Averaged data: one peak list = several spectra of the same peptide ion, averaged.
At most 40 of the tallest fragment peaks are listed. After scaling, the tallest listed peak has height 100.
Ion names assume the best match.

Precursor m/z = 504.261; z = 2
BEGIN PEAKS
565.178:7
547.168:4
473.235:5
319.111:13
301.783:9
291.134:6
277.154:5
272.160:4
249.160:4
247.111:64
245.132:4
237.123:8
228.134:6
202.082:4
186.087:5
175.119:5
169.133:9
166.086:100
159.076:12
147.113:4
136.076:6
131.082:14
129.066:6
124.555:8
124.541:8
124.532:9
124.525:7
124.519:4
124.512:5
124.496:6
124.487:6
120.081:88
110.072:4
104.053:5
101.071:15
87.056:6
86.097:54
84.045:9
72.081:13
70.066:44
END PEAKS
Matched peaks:
ion	m/z
y1 +F	166.086
y2 +A	237.123
b2 +SA	159.076
b3 +L	272.160
b5 +NS	473.235
a2	131.082
GA internal	129.066
QG internal	186.087
NS internal	202.082
LN internal	228.134
imm. Q-17	84.045
imm. L/I	86.097
imm. N	87.056
imm. Q	101.071
imm. F	120.081
Putative peptide: SALNSLQGAF
Certainty: high, 99%
Modified residues: none; Theoretical neutral mass: 1006.5084 Da; Explained intensity: 56%; Organism: Escherichia coli; Order not fixed by the main ion series: S1-A2, N4-S5, L6-G8

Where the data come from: The material is from Escherichia coli. Fragmentation type: HCD.